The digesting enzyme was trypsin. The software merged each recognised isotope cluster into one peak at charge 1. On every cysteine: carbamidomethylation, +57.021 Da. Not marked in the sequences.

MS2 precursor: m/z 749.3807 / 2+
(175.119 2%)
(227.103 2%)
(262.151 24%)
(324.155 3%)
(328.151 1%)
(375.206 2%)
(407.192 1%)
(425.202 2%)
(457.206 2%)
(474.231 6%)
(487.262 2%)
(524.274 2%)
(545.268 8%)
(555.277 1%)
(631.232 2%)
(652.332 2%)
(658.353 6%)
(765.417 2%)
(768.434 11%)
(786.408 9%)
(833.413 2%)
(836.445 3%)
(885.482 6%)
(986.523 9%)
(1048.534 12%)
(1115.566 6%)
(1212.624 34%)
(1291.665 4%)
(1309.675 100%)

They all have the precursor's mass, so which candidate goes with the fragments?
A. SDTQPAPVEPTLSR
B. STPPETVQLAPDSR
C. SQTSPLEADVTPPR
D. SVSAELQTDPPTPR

Answer: B
How many b and y ions match? 2 for A, 11 for B, 1 for C and 1 for D.

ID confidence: confident, 99%
Annotated peaks: 175.119 [y1+] | 227.103 [internal PE] | 262.151 [y2+] | 324.155 [internal PPE] | 328.151 [internal PET] | 425.202 [internal TPPE] | 457.206 [y4-NH3+] | 474.231 [y4+] | 524.274 [internal PPETV] | 545.268 [y5+] | 555.277 [internal PETVQ] | 652.332 [internal PPETVQ] | 658.353 [y6+] | 786.408 [y7+] | 885.482 [y8+] | 986.523 [y9+] | 1115.566 [y10+] | 1212.624 [y11+] | 1291.665 [y12-H2O+] | 1309.675 [y12+]